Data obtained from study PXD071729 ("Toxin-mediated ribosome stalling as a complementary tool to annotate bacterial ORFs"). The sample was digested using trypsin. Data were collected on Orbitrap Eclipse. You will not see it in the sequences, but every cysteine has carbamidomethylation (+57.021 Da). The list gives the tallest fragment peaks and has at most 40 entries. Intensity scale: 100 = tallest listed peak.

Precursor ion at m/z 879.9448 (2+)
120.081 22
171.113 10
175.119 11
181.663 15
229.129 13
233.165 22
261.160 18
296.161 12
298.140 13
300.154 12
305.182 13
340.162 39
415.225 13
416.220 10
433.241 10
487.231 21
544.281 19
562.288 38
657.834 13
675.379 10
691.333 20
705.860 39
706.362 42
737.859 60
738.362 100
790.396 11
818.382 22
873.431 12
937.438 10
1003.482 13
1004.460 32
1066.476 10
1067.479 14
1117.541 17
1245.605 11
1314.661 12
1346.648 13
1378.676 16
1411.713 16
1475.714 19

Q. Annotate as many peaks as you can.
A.
* 175.119 = y1
* 818.382 = y6
* 1004.460 = y7
* 1117.541 = y8
* 1245.605 = y9
* 1346.648 = y10
* 171.113 = b2
* 300.154 = b3

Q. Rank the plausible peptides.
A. VAELTQLWWQEAER [confident]
Probable second peptide in the scan: FIATEIFPGGQPPTIEM[Oxidation]VEEQSAK, charge 3, m/z 879.10; its peaks: b2 261.160, y3 305.182, b4 433.241, b5 562.288, y7 790.396, y9 1066.476